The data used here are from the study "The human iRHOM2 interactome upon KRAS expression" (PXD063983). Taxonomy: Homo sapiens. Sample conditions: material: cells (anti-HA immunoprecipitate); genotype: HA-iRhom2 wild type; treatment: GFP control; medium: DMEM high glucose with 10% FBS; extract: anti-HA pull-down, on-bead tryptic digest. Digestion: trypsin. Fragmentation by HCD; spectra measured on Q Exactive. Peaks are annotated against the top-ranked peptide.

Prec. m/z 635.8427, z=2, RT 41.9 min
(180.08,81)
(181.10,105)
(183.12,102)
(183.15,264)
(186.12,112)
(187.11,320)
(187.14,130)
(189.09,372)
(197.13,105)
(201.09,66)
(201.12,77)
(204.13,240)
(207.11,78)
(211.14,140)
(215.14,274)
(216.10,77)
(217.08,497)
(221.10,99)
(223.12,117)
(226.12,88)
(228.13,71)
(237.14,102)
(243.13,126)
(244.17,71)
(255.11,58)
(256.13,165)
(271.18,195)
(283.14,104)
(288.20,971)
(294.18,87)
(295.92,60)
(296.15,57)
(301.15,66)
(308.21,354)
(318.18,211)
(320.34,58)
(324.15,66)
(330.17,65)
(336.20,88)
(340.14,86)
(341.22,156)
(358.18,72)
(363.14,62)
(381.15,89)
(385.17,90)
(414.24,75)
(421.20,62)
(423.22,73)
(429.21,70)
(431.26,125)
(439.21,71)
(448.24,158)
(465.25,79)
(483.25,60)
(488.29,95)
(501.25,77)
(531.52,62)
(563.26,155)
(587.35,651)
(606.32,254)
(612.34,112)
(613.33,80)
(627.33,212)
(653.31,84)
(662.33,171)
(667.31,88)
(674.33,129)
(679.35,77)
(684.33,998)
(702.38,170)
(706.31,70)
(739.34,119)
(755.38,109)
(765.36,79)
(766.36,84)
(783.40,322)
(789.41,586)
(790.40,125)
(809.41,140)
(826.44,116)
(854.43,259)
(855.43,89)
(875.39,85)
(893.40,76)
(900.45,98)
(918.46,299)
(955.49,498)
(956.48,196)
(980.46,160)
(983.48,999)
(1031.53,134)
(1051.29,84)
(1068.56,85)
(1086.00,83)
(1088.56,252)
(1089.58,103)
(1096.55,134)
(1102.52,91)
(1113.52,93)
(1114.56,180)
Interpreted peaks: a2 at 186.12; y2-17 at 271.18; y2 at 288.20; y4 at 488.29; precursor-17^2 at 627.33; b8-17 at 766.36; b8 at 783.40; y7 at 790.40; a9 at 826.44; b9 at 854.43; b10 at 983.48; a11 at 1068.56; b11 at 1096.55
Match: NVGLPSTNAELR
Estimated confidence: outside chance
Lower-ranked matches: TDAWLPVAELR (outside chance)
More than one sequence is compatible with the scan.